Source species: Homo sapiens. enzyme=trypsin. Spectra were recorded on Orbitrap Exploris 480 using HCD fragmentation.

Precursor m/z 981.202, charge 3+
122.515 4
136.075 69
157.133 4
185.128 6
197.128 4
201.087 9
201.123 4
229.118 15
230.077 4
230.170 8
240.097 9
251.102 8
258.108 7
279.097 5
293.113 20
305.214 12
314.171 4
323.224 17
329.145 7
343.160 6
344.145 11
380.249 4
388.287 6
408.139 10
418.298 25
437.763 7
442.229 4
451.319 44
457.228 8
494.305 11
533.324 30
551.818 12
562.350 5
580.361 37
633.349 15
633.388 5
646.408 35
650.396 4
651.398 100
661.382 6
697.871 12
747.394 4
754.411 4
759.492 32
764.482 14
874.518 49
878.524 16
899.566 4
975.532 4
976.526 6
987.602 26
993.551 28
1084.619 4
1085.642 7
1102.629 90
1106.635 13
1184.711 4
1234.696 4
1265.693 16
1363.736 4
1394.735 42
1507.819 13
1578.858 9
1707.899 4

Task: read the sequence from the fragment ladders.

The neutral mass of the precursor (m/z 981.202, 3+) is 2940.584 Da.

Series: y; read from: C-terminus; start: water plus a proton (19.018):
y1 451.319: +432.301 = K(+304.21)
y2 580.361: +129.042 = E
y3 651.398: +71.037 = A
y4 764.482: +113.084 = L/I
y5 878.524: +114.042 = N
y6 993.551: +115.027 = D
y7 1106.635: +113.084 = L/I
y8 1234.696: +128.061 = Q
y9 1363.736: +129.040 = E
Interval from the last y ion to the full peptide (MH+): 1577.86 = an open gap

Beginning at a proton (1.007), read the b ions from the N-terminus:
b1 418.298: +417.291 = L/I with the terminal +304.21
b2 533.324: +115.026 = a gap consistent with D
b3 646.408: +113.084 = L/I
b4 759.492: +113.084 = L/I
b5 874.518: +115.026 = D
b6 987.602: +113.084 = L/I
b7 1102.629: +115.027 = D
b8 1265.693: +163.064 = Y
b9 1394.735: +129.042 = E
b10 1507.819: +113.084 = L/I
b11 1578.858: +71.039 = A
b12 1707.899: +129.041 = E

Together the steps give [+304.2071]-L[115.026]LLDLDYELAEQLDNLAEK[+304.2071], with each open stretch written as its mass. I and L are not distinguished.

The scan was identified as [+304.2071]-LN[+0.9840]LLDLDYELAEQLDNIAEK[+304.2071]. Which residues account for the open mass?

115.026 = N[+0.9840] (calculated 115.027)
Calculated mass 2940.583 Da; observed 2940.584 Da.

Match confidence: confident
Explained peaks:
mz,ion
651.398,y3
1102.629,b7
136.075,Imm-Y
874.518,b5
451.319,y1
1394.735,b9
580.361,y2
646.408,b3
759.492,b4
533.324,b2
993.551,y6
987.602,b6
418.298,b1
293.113,int. YE
1265.693,b8
878.524,y5
229.118,int. N[+0.9840]L
764.482,y4
1106.635,y7
1507.819,b10
305.214,whole tag
344.145,int. DLD
408.139,int. DYE
201.087,int. AE
1578.858,b11
240.097,int. EQ-H2O
457.228,int. N[+0.9840]LLD
251.102,int. DY-CO
258.108,int. EQ
329.145,int. AEQ
976.526,y6-NH3
343.160,int. LDN
185.128,int. LA
279.097,int. DY
562.350,y2-H2O
633.388,y3-H2O
442.229,int. LAEQ
1084.619,b7-H2O
1707.899,b12
314.171,int. ELA
201.123,int. N[+0.9840]L-CO
1363.736,y9
1234.696,y8
230.077,int. DN
975.532,precursor-NH3+++
157.133,int. LA-CO